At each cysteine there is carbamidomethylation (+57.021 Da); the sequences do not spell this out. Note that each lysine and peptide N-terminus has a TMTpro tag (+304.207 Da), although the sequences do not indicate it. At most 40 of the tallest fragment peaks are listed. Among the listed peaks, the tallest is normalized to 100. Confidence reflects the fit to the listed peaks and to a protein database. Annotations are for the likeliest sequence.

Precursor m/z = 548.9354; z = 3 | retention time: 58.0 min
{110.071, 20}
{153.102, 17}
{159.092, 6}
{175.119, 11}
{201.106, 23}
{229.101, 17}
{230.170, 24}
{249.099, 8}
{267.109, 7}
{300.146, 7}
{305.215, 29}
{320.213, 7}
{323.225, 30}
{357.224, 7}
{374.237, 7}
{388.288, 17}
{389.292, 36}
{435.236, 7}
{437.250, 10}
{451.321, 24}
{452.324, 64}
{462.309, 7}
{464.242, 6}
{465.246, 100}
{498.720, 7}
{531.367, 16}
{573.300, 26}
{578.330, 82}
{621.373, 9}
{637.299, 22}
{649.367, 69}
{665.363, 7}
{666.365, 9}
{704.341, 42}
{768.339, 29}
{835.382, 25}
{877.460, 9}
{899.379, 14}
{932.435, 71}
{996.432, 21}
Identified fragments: y1 = 175.119, y5 = 637.299, y6 = 768.339, y7 = 899.379, y8 = 996.432, y8++ = 498.720, b1 = 465.246, b2 = 578.330, b3 = 649.367, b5 = 877.460, y3-CH4SO = 357.224, y5-CH4SO = 573.300, y6-CH4SO = 704.341, y7-CH4SO = 835.382, y8-CH4SO = 932.435, a1 = 437.250, a3 = 621.373, int. PM-CO = 201.106, int. PM = 229.101, tag ion = 305.215
Proposed sequence: CLAPMMSEVM[+15.9949]R - 98%
Chemical formula: C61[13C]7H118N16[15N]2O20S4 | Error: +0.9 ppm | Bonds covered: 7 of 10 | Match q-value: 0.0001 | Source protein: Trifunctional enzyme subunit alpha, mitochondrial (Hadha, Q8BMS1) | Organism: Mus musculus | Measured neutral mass: 1643.784 Da | Order not shown by the fragments: S7-M10

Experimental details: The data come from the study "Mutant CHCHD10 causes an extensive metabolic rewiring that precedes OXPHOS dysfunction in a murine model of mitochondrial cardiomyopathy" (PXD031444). The sample derives from Mus musculus. Sample conditions: material: heart. Proteins were cut into peptides with trypsin. Spectra were acquired by HCD fragmentation; the instrument was Orbitrap Fusion Lumos.